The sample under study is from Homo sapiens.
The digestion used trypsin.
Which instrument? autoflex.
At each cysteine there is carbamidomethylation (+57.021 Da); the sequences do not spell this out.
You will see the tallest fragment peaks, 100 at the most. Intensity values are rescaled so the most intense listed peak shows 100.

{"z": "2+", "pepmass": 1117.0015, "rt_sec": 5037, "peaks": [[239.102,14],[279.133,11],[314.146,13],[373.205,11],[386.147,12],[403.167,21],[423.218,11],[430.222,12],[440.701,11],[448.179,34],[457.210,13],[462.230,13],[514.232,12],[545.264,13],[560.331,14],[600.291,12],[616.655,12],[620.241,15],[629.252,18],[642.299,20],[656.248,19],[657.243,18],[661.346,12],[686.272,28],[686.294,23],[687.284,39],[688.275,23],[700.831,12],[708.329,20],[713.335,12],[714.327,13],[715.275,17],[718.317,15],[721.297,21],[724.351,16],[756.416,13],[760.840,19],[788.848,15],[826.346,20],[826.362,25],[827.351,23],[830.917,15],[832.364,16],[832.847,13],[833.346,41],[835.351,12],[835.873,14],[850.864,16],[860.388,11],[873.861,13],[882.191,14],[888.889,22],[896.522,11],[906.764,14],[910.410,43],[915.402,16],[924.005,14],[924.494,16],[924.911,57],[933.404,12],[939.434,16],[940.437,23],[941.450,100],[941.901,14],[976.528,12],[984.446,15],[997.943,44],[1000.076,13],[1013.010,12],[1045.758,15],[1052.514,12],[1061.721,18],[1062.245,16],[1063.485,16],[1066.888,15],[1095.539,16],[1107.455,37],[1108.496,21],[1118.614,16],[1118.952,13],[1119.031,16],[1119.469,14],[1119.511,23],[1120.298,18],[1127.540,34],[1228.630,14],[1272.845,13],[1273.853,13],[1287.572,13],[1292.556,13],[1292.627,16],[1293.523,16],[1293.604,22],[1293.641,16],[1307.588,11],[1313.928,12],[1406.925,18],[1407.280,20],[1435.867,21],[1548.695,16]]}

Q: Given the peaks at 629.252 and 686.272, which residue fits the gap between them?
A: Gap 57.020: glycine (G), residue mass 57.021.

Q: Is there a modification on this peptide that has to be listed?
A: None.

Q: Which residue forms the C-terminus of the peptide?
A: Tyrosine, written Y.

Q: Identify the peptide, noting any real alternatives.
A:
  LCRPDAEVWCLFGDGAFGY	near certain

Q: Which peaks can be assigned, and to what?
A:
239.102 → y2
457.210 → y4
514.232 → y5
629.252 → y6
686.272 → y7
833.346 → y8
1292.556 → y11
430.222 → b3
642.299 → b5
713.335 → b6
941.450 → b8
1127.540 → b9
1287.572 → b10
700.831 → b11^2
860.388 → b14^2
888.889 → b15^2
997.943 → b17^2
915.402 → b16-18^2
1108.496 → prec-17^2

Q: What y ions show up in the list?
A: y2, y4, y5, y6, y7, y8 and y11.